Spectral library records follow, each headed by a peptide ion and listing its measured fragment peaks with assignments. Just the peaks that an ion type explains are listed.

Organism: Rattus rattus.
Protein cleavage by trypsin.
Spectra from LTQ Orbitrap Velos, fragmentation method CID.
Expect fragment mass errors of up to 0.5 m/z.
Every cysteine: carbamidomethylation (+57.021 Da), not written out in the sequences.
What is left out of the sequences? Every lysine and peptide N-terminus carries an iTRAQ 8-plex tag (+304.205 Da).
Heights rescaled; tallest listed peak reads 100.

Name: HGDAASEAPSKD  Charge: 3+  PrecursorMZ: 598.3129
750.5;100 (y4)
522.3;100 (b8^2)
375.6;39 (y4^2)
486.7;38 (b7^2)
751.5;25 (y4 M+1)
477.9;21 (b7-H2O^2)
1043.5;20 (b8)
513.4;13 (b8-H2O^2)
756.4;12 (b5)
821.5;11 (y5)
411.4;10 (y5^2)
653.4;10 (y3)
1044.5;7 (b8 M+1)
422.3;7 (b6^2)
442.3;7 (b1)
413.4;7 (b6-H2O^2)
378.7;7 (b5^2)
972.5;6 (b7)
822.6;6 (y5 M+1)
343.3;6 (b4^2)
570.9;6 (b9^2)
685.4;5 (b4)
Posterior probability: 99%